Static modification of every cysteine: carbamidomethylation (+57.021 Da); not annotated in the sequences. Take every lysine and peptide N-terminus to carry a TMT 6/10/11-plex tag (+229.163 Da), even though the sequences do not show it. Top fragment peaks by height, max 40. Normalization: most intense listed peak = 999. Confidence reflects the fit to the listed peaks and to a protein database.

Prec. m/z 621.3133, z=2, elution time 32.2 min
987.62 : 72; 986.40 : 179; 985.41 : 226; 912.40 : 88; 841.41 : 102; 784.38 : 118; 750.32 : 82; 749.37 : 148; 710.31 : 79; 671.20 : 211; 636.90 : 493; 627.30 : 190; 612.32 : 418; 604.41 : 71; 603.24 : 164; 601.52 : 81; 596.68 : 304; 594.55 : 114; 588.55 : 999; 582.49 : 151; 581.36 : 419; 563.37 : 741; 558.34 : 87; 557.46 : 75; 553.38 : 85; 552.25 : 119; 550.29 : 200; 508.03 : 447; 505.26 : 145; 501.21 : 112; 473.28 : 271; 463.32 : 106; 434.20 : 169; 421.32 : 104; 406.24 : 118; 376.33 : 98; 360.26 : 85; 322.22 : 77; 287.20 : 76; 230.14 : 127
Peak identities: 360.26 y4, 473.28 y5 +L, 287.20 b1 +G, 434.20 b2 +F, 505.26 b3 +A, 710.31 y8-H3PO4, 671.20 b5-H3PO4, 784.38 b6-H3PO4, 841.41 b7-H3PO4, 912.40 b8-H3PO4, 406.24 a2, 612.32 p-H2O++
Candidate sequences:
#1 GFAS[+79.9663]PLGAGR - near certain, 99%
Formula: C49[13C]4H86N14[15N]O17P
Calculated monoisotopic mass: 1240.6168 Da
Error: -3.8 ppm
Matched intensity: 24%
Bond coverage: 5 of 9
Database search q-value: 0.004
Protein: CDK5 and ABL1 enzyme substrate 1 (CABLES1, Q8TDN4)
Location: 165-174
Precursor neutral mass: 1240.612 Da
Order not fixed by the main ion series: S4-P5, G7-R10

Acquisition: The sample comes from Homo sapiens. Protein cleavage by trypsin. Tandem mass spectra were obtained on Orbitrap Fusion Lumos by means of CID fragmentation. Low-resolution MS/MS; allow 0.5 m/z on fragment masses.